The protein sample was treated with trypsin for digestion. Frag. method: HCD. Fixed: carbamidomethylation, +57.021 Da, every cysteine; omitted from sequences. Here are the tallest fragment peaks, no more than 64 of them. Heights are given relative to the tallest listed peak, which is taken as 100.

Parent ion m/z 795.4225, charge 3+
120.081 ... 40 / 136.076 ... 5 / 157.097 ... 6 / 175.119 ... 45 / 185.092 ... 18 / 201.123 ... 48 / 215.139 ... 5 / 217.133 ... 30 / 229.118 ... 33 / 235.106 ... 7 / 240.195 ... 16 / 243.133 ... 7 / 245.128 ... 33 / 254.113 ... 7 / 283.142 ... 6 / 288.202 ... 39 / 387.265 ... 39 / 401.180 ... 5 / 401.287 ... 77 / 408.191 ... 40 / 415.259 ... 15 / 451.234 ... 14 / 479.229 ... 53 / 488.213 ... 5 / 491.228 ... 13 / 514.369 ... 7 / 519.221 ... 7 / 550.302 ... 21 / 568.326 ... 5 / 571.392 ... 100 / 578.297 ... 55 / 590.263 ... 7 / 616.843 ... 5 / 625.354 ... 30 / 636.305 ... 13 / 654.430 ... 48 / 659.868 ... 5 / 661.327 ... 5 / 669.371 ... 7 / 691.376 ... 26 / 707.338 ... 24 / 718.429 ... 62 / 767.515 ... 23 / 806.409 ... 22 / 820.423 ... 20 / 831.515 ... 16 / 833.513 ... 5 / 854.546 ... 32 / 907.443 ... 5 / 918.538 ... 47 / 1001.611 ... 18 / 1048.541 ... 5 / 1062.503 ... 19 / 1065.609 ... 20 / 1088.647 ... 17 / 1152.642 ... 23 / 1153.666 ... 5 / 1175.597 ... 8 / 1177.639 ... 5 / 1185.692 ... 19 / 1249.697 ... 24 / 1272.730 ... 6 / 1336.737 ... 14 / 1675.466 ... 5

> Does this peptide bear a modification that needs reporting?
Affirmative: oxidation on M16.

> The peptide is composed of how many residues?
Length: 21 residues.

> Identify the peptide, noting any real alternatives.
1. VEPFYAVLESPSFSLM(+15.99)GILLR | 0.99

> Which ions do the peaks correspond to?
175.119 [y1 +R] | 288.202 [y2 +L] | 401.287 [y3 +L] | 514.369 [y4 +I] | 571.392 [y5 +G] | 718.429 [y6 +M(+15.99)] | 831.515 [y7 +L] | 918.538 [y8 +S] | 1065.609 [y9 +F] | 1152.642 [y10 +S] | 1249.697 [y11 +P] | 625.354 [y11(2+)] | 1336.737 [y12 +S] | 229.118 [b2 +VE] | 636.305 [b5 +PFY] | 707.338 [b6 +A] | 806.409 [b7 +V] | 1048.541 [b9 +LE] | 654.430 [y6-CH4SO] | 767.515 [y7-CH4SO] | 854.546 [y8-CH4SO] | 1001.611 [y9-CH4SO] | 1088.647 [y10-CH4SO] | 1185.692 [y11-CH4SO] | 616.843 [y11-NH3(2+)] | 1272.730 [y12-CH4SO] | 659.868 [y12-H2O(2+)] | 201.123 [a2] | 157.097 [internal SP-CO] | 185.092 [internal SP] | 215.139 [internal LE-CO] | 217.133 [internal PF-CO] | 235.106 [internal YA] | 243.133 [internal LE] | 245.128 [internal PF] | 408.191 [internal PFY] | 479.229 [internal PFYA] | 578.297 [internal PFYAV] | 691.376 [internal PFYAVL] | 120.081 [imm. F] | 136.076 [imm. Y]

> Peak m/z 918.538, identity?
The ion y8 accounts for m/z 918.538: the last 8 residues (SLMGILLR), charge 1+.